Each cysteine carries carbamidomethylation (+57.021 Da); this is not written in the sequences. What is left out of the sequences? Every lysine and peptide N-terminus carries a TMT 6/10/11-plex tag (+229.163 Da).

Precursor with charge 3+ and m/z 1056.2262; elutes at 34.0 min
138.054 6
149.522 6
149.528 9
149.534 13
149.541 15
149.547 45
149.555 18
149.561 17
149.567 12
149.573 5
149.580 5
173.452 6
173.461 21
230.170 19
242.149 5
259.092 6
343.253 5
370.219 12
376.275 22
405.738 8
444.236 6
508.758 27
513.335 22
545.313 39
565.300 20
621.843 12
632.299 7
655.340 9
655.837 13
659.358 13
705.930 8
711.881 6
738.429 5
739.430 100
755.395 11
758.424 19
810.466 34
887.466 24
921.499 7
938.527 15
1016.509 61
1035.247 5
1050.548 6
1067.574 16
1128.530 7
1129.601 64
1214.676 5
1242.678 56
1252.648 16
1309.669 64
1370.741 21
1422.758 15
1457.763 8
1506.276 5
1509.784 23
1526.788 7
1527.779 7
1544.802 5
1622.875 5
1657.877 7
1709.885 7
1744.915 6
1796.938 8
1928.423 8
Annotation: 230.170 = whole tag | 242.149 = LQ internal | 259.092 = EE internal | 343.253 = b1 | 370.219 = y4++ | 376.275 = y1 | 405.738 = y5++ | 513.335 = y2 | 545.313 = b3 | 655.340 = y10++ | 655.837 = y10++ iso1 | 659.358 = b4 | 711.881 = y11++ | 739.430 = y4 | 755.395 = y12++ | 758.424 = b5 | 810.466 = y5 | 887.466 = b6 | 921.499 = y6-NH3 | 938.527 = y6 | 1016.509 = b7 | 1050.548 = precursor-NH3+++ | 1067.574 = y7 | 1129.601 = b8 | 1214.676 = a9 | 1242.678 = b9 | 1252.648 = y9 | 1309.669 = y10 | 1370.741 = b10 | 1422.758 = y11 | 1457.763 = b11 | 1509.784 = y12 | 1526.788 = b12-H2O | 1527.779 = b12-NH3 | 1544.802 = b12 | 1622.875 = y13 | 1657.877 = b13 | 1744.915 = b14 | 1796.938 = y15
Proposed peptides:
* LSN[+0.9840]NVEELLQSSLSLGGQEQAPEHK, probable, 95%
Monoisotopic mass: 3165.6559 Da; Precursor mass error: +0.3 ppm; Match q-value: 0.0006; Protein match: Acrosin-binding protein (ACRBP, Q8NEB7); Protein positions: 172-196; Organism: Homo sapiens; Stretches of unproven order: S2-N3, G17-Q18, P22-E23

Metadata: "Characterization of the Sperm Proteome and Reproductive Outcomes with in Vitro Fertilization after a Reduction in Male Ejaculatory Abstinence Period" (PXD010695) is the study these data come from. Source species: Homo sapiens. Sample details: material: sperm from semen; clinical group: normal. The enzyme used for digestion was trypsin. The mass spectrometer used was Orbitrap Fusion, with HCD as the fragmentation method.